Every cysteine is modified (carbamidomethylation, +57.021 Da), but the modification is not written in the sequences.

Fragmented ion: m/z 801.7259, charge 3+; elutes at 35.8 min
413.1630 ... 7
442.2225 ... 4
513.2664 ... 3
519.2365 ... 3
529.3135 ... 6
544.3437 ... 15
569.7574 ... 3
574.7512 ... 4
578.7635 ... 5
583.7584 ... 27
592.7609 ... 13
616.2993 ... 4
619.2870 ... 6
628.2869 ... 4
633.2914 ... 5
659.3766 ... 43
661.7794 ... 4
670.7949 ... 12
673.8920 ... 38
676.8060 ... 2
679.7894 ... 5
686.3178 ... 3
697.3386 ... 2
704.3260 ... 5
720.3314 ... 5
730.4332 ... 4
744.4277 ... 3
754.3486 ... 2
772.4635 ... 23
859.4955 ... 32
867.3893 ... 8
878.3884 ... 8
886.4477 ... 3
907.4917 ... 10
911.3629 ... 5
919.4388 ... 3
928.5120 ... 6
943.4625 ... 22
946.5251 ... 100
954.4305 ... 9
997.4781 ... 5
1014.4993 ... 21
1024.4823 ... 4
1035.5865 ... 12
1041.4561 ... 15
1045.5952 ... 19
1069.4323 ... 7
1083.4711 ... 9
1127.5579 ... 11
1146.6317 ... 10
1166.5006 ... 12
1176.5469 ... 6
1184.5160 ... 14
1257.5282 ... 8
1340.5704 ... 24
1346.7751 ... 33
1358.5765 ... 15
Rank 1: SSPDAEKYYSETVSSLN[Deamidated]NVLAK
Match confidence: favoured, 80%
Could also be: SSPDAEKYYSETVSSLNN[Deamidated]VLAK [outside chance, 5%]
Measured neutral mass: 2402.156 Da
Fragment assignments (first sequence): 946.5251 is y9, 659.3766 is y6, 859.4955 is y8, 1340.5704 is b12-H2O, 772.4635 is y7, 1045.5952 is y10, 1041.4561 is b9, 1358.5765 is b12, 544.3437 is y5, 670.7949 is b12-H2O²⁺, 1146.6317 is y11, 1257.5282 is b11, 878.3884 is b8, 928.5120 is y9-H2O, 679.7894 is b12²⁺, 720.3314 is b13-H2O²⁺, 704.3260 is int. PDAEKY

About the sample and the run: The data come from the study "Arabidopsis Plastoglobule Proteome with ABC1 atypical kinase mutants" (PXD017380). The origin of the sample is Arabidopsis thaliana. Sample details: strain: Col-0; time: 2.5 weeks growth; medium: soil, 16 hour photoperiod. The protease used was trypsin. The measurements were made on Q Exactive.